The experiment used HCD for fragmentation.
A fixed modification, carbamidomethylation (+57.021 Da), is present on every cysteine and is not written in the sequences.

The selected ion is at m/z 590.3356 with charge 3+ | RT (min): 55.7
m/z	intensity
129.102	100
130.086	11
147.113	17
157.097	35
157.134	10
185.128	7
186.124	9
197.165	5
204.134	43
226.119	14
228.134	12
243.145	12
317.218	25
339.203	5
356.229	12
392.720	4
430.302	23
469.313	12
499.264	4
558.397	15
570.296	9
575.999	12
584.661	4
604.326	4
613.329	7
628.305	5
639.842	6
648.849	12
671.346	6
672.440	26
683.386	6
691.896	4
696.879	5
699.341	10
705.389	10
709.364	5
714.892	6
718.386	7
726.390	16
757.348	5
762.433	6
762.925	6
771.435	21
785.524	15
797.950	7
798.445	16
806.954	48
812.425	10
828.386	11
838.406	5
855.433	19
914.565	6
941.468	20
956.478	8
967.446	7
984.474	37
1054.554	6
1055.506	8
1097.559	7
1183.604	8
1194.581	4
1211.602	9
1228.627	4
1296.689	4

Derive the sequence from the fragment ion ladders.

Precursor neutral mass is 1767.985 Da (m/z 590.3356, charge state 3+).

y series, reading in from the C-terminus, initial value water plus a proton (19.018):
y1 147.113: +128.095 = K
y2 204.134: +57.021 = G
y3 317.218: +113.084 = L/I
y4 430.302: +113.084 = L/I
y5 558.397: +128.095 = K
y6 672.440: +114.043 = N
y7 785.524: +113.084 = L/I
y8 914.565: +129.041 = E
Remaining mass between the last y ion and MH+: 854.43 = an unread stretch

Series: b; read from: N-terminus; start: a proton (1.007):
b ion 157.097: +156.090 = possibly R, or G + V (order not shown)
b ion 228.134: +71.037 = A
b ion 726.390: +498.256 = an unread stretch
b ion 855.433: +129.043 = E
b ion 984.474: +129.041 = E
b ion 1097.559: +113.085 = L/I
b ion 1211.602: +114.043 = N

These singly charged ions give only part of the sequence: <gap 156.090>A<gap 498.256>EELNKLLGK. Any L could be I.

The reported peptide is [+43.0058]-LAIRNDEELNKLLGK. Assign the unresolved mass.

156.090 = [+43.0058]-L (calculated 156.090)
498.256 = IRND (calculated 498.255)
Total: 1767.984 Da calculated, 1767.985 Da from the precursor.

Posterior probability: 99%
Ions assigned:
129.102,a1
806.954,y14 2+
204.134,y2
984.474,b8
157.097,b1
672.440,y6
317.218,y3
430.302,y4
771.435,y13 2+
855.433,b7
147.113,y1
726.390,b6
798.445,y14-NH3 2+
785.524,y7
558.397,y5
228.134,b2
356.229,LNK internal
243.145,NK internal
469.313,LNKL internal
130.086,y1-NH3
157.134,AI-CO internal
186.124,y2-H2O
1211.602,b10
1183.604,a10
956.478,a8
1097.559,b9
718.386,b12-NH3 2+
797.950,y14-H2O 2+
967.446,b8-NH3
185.128,AI internal
714.892,y12 2+
762.433,y13-H2O 2+
914.565,y8
762.925,y13-NH3 2+
709.364,b6-NH3
838.406,b7-NH3
584.661,prec-NH3 3+
1194.581,b10-NH3
499.264,IRND internal